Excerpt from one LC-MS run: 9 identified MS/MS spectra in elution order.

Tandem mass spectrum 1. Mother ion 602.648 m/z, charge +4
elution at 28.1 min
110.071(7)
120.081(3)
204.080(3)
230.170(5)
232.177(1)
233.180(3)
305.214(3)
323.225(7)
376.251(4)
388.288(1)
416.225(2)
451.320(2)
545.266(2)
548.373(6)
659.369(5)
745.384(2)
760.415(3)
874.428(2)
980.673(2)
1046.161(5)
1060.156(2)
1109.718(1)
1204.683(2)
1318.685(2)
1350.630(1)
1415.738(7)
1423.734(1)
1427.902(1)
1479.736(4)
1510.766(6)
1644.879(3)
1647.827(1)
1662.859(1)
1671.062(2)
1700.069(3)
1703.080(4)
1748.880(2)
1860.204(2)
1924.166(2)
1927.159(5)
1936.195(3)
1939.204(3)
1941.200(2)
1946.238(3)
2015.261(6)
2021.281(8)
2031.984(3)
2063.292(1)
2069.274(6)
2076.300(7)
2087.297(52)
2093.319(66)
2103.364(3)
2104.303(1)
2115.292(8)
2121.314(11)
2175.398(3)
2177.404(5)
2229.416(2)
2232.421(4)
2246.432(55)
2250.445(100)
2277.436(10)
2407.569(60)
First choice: (+304.21)-K(+304.21)K(+304.21)EEK(+304.21)PK(+304.21) (highly likely, 90%)
Mods: a TMTpro tag on the N-terminus, a TMTpro tag on K1, a TMTpro tag on K2, a TMTpro tag on K5 and a TMTpro tag on K7 | Monoisotopic mass: 2406.5641 Da
Fragment matches:
- y1, 451.320
- y2, 548.373
- y3, 980.673
- y4, 1109.718
- y6, 1671.062
- b4, 1427.902
- b5, 1860.204
- prec, 2407.569
- intact tag, 305.214

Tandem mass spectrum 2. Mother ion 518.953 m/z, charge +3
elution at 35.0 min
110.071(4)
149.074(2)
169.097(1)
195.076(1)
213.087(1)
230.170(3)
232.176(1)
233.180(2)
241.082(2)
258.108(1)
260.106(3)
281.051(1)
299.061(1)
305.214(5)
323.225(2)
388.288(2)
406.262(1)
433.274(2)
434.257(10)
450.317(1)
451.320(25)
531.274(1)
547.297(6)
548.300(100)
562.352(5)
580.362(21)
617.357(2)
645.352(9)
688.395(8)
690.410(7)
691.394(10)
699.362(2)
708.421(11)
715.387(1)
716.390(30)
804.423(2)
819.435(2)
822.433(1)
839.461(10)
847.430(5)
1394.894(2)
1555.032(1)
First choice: (+304.21)-ENPAMQEK(+304.21) (almost certain, 99%)
Mods: a TMTpro tag on the N-terminus and a TMTpro tag on K8 | Monoisotopic mass: 1553.8369 Da | From protein: C-Jun-amino-terminal kinase-interacting protein 4 (Spag9, A0A0G2K6E8) | Position in protein: 544-551
Fragment matches:
- y1, 451.320
- y2, 580.362
- y3, 708.421
- y4, 839.461
- b1, 434.257
- b2, 548.300
- b3, 645.352
- b4, 716.390
- b5, 847.430
- y2-H2O, 562.352
- y3-H2O, 690.410
- y3-NH3, 691.394
- y4-NH3, 822.433
- b2-NH3, 531.274
- b4-NH3, 699.362
- a1, 406.262
- a3, 617.357
- a4, 688.395
- a5, 819.435
- PA internal, 169.097
- QE internal, 258.108
- MQ internal, 260.106
- intact tag, 305.214

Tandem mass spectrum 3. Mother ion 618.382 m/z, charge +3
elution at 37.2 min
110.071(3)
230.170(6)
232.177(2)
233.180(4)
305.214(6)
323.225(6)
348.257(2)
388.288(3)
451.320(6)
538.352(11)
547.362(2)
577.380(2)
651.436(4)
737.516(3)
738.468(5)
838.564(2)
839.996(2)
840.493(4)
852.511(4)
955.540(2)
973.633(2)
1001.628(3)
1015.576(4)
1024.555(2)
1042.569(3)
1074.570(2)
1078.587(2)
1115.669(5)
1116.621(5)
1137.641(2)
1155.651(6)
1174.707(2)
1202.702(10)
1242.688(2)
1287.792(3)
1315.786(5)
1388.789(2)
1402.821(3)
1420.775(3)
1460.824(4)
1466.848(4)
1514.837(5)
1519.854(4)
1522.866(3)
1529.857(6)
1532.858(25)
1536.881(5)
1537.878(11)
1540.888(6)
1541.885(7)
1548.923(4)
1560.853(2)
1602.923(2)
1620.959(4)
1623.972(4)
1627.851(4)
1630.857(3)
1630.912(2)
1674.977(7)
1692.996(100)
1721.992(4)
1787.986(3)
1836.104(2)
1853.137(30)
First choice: (+304.21)-K(+304.21)TYNSISK(+304.21) (almost certain, 99%)
Mods: a TMTpro tag on the N-terminus, a TMTpro tag on K1 and a TMTpro tag on K8 | Monoisotopic mass: 1852.1240 Da | From protein: Gamma-aminobutyric acid receptor subunit alpha-5 (Gabra5, P19969) | Position in protein: 419-426
Fragment matches:
- y1, 451.320
- y2, 538.352
- y3, 651.436
- y4, 738.468
- y5, 852.511
- y6, 1015.576
- y7, 1116.621
- b1, 737.516
- b2, 838.564
- b3, 1001.628
- b4, 1115.669
- b5, 1202.702
- b6, 1315.786
- b7, 1402.821
- a3, 973.633
- a5, 1174.707
- a6, 1287.792
- prec, 1853.137
- intact tag, 305.214

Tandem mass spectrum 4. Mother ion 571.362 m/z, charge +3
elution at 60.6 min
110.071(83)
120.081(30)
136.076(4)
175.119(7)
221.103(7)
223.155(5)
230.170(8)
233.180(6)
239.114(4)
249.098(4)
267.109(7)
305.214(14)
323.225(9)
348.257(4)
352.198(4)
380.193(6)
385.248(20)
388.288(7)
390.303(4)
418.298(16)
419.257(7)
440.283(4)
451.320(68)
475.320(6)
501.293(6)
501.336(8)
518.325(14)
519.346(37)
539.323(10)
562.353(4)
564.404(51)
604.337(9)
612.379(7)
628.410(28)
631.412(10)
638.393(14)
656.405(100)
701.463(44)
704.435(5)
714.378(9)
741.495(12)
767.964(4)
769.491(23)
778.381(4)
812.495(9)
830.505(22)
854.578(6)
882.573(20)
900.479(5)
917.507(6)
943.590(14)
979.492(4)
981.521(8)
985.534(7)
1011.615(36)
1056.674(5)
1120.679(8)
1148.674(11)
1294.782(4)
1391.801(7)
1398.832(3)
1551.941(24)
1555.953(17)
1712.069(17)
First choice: (+304.21)-LTHLIEHLK(+304.21) (almost certain, 99%)
Mods: a TMTpro tag on the N-terminus and a TMTpro tag on K9 | Monoisotopic mass: 1711.0642 Da | From protein: Pericentriolar material 1 (Pcm1, A0A8I5ZUW5) | Position in protein: 239-247
Fragment matches:
- y1, 451.320
- y2, 564.404
- y3, 701.463
- y4, 830.505
- y5, 943.590
- y6, 1056.674
- y8, 1294.782
- b1, 418.298
- b2, 519.346
- b3, 656.405
- b4, 769.491
- b4++, 385.248
- b5, 882.573
- b6, 1011.615
- b7, 1148.674
- y4-H2O, 812.495
- b2-H2O, 501.336
- b3-H2O, 638.393
- a1, 390.303
- a3, 628.410
- a4, 741.495
- a5, 854.578
- a7, 1120.679
- prec, 1712.069
- TH-H2O internal, 221.103
- TH internal, 239.114
- EH-H2O internal, 249.098
- EH internal, 267.109
- THL internal, 352.198
- IEH internal, 380.193
- immonium H, 110.071
- intact tag, 305.214

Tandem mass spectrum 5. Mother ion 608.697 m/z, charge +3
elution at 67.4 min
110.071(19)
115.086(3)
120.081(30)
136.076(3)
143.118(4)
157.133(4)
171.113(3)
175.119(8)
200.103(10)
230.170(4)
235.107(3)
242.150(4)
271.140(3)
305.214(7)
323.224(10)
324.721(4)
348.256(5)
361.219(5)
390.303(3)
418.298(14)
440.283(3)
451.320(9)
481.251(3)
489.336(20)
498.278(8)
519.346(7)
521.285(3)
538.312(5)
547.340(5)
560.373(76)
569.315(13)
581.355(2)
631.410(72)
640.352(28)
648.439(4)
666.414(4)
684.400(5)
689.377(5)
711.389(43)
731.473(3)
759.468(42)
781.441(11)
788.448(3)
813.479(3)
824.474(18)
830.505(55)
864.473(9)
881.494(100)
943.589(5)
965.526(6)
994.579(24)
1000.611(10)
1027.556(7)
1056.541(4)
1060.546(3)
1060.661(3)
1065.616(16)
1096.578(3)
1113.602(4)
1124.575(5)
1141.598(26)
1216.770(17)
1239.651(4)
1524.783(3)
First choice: (+304.21)-LAAAQAIGLAAAHSVR (almost certain, 99%)
Mods: a TMTpro tag on the N-terminus | Monoisotopic mass: 1823.0702 Da | From protein: Biogenesis of lysosome-related organelles complex 1 subunit 3 (Bloc1s3, D4A3V6) | Position in protein: 170-185
Fragment matches:
- y1, 175.119
- y3, 361.219
- y4, 498.278
- y5, 569.315
- y6, 640.352
- y7, 711.389
- y8, 824.474
- y9, 881.494
- y10, 994.579
- y11, 1065.616
- b1, 418.298
- b2, 489.336
- b3, 560.373
- b4, 631.410
- b5, 759.468
- b6, 830.505
- b7, 943.589
- b8, 1000.611
- y4-NH3, 481.251
- y9-NH3, 864.473
- b6-NH3, 813.479
- a1, 390.303
- a5, 731.473
- IG-CO internal, 143.118
- IG internal, 171.113
- AQ internal, 200.103
- AIG internal, 242.150
- AAQ internal, 271.140
- immonium H, 110.071
- intact tag, 305.214

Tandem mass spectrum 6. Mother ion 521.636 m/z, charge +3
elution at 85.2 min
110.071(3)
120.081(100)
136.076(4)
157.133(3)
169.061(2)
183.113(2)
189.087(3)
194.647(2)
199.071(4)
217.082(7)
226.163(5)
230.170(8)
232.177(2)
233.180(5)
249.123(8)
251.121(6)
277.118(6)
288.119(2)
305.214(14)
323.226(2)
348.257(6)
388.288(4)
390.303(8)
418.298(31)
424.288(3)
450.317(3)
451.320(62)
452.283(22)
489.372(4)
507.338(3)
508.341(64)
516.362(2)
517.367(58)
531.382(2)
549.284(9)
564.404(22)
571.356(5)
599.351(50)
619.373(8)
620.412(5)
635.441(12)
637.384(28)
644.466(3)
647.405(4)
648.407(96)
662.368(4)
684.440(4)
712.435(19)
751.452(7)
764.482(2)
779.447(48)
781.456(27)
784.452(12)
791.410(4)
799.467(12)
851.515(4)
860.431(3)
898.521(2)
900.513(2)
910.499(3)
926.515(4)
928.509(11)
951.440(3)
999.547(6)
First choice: (+304.21)-LVMMFEGK(+304.21) (almost certain, 99%)
Mods: a TMTpro tag on the N-terminus and a TMTpro tag on K8 | Monoisotopic mass: 1561.8857 Da | From protein: Allograft inflammatory factor 1-like (Aif1l, A0ABK0LGL3) | Position in protein: 149-156
Fragment matches:
- y1, 451.320
- y1++, 226.163
- y2, 508.341
- y3, 637.384
- y4, 784.452
- b1, 418.298
- b2, 517.367
- b3, 648.407
- b4, 779.447
- b5, 926.515
- y3-H2O, 619.373
- a1, 390.303
- a2, 489.372
- a3, 620.412
- a4, 751.452
- a5, 898.521
- FE-CO internal, 249.123
- FE internal, 277.118
- immonium F, 120.081
- intact tag, 305.214

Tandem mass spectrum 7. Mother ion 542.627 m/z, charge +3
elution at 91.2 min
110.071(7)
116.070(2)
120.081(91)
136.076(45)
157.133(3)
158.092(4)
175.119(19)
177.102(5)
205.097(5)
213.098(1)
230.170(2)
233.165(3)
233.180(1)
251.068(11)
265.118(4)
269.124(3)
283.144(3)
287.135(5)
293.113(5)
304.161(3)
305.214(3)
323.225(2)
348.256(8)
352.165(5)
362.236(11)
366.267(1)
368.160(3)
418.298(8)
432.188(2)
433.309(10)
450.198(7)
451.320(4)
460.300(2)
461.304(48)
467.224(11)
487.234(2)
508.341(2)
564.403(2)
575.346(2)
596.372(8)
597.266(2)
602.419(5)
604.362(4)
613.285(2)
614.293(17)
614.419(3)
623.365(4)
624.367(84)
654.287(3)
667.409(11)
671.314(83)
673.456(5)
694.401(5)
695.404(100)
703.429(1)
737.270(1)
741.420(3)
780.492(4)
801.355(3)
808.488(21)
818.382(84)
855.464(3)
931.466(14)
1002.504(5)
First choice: (+304.21)-GVYAIFGFYER (almost certain, 99%)
Mods: a TMTpro tag on the N-terminus | Monoisotopic mass: 1624.8574 Da | From protein: Glutamate receptor 1 (Gria1, P19490) | Position in protein: 81-91
Fragment matches:
- y1, 175.119
- y2, 304.161
- y3, 467.224
- y4, 614.293
- y5, 671.314
- y6, 818.382
- y7, 931.466
- y8, 1002.504
- b1, 362.236
- b2, 461.304
- b3, 624.367
- b4, 695.404
- b5, 808.488
- y1-NH3, 158.092
- y2-NH3, 287.135
- y3-NH3, 450.198
- y4-NH3, 597.266
- y5-NH3, 654.287
- y6-NH3, 801.355
- a2, 433.309
- a3, 596.372
- a4, 667.409
- a5, 780.492
- FG-CO internal, 177.102
- FG internal, 205.097
- YE-CO internal, 265.118
- YE internal, 293.113
- FGF internal, 352.165
- GFY internal, 368.160
- immonium F, 120.081
- immonium Y, 136.076
- intact tag, 305.214

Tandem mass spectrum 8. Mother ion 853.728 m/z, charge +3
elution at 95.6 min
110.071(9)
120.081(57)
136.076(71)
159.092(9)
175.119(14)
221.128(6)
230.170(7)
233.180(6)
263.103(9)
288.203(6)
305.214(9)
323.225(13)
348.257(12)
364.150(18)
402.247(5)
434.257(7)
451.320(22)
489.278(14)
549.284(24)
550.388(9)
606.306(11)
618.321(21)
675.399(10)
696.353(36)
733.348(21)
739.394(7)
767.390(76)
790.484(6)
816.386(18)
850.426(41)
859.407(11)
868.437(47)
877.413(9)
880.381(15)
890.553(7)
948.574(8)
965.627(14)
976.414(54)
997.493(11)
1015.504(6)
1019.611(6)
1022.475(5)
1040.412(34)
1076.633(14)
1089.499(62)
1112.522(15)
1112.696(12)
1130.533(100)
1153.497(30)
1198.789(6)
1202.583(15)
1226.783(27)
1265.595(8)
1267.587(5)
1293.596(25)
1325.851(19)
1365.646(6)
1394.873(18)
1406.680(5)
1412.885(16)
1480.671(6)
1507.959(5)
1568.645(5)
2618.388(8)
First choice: (+304.21)-EDFATFDYILC(+57.02)M(+15.99)DESNLR (almost certain, 99%)
Mods: a TMTpro tag on the N-terminus, carbamidomethylation on C11 and oxidation on M12 | Monoisotopic mass: 2558.1630 Da
Fragment matches:
- y1, 175.119
- y2, 288.203
- y3, 402.247
- y4, 489.278
- y5, 618.321
- y6, 733.348
- y7, 880.381
- y8, 1040.412
- y9, 1153.497
- b1, 434.257
- b2, 549.284
- b3, 696.353
- b4, 767.390
- b5, 868.437
- b6, 1015.504
- b7, 1130.533
- b8, 1293.596
- b9, 1406.680
- y7-CH4SO, 816.386
- y8-CH4SO, 976.414
- y9-CH4SO, 1089.499
- y10-CH4SO, 1202.583
- y11-CH4SO, 1365.646
- y12-CH4SO, 1480.671
- b5-H2O, 850.426
- b6-H2O, 997.493
- b7-H2O, 1112.522
- a4, 739.394
- a8, 1265.595
- DF internal, 263.103
- TFD internal, 364.150
- immonium F, 120.081
- immonium Y, 136.076
- intact tag, 305.214

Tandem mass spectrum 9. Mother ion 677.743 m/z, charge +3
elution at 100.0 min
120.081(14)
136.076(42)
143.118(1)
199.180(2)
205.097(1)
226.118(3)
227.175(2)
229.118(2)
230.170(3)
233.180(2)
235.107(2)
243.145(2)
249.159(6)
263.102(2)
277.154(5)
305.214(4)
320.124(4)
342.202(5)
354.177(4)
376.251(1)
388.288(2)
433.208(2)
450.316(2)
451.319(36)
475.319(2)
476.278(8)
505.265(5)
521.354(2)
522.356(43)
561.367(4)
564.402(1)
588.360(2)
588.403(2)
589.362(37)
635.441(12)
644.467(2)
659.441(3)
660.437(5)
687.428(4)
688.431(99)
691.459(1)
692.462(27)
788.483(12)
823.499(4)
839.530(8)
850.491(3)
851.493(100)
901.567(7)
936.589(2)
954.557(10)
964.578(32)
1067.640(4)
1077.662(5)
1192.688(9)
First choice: (+304.21)-GNLVYIIDFGLAK(+304.21) (almost certain, 99%)
Mods: a TMTpro tag on the N-terminus and a TMTpro tag on K13 | Monoisotopic mass: 2030.2061 Da
Fragment matches:
- y1, 451.319
- y2, 522.356
- y3, 635.441
- y4, 692.462
- y5, 839.530
- y6, 954.557
- y7, 1067.640
- b2, 476.278
- b3, 589.362
- b4, 688.431
- b5, 851.493
- b6, 964.578
- b7, 1077.662
- b8, 1192.688
- a3, 561.367
- a4, 660.437
- a5, 823.499
- a6, 936.589
- II-CO internal, 199.180
- FG internal, 205.097
- II internal, 227.175
- ID internal, 229.118
- DF-CO internal, 235.107
- YI-CO internal, 249.159
- DF internal, 263.102
- YI internal, 277.154
- DFG internal, 320.124
- IID internal, 342.202
- IDFG internal, 433.208
- YIID internal, 505.265
- immonium F, 120.081
- immonium Y, 136.076
- intact tag, 305.214

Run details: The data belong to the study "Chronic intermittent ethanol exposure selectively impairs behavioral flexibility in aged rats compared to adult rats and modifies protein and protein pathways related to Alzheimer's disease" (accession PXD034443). Source organism: Rattus norvegicus. Recorded for this sample: material: hippocampus; time: aged (70 weeks old at start); tmt mix: ethanol gavage and water gavage rats; fraction: 19. The digesting enzyme was trypsin. Tandem mass spectra were obtained on Q Exactive HF.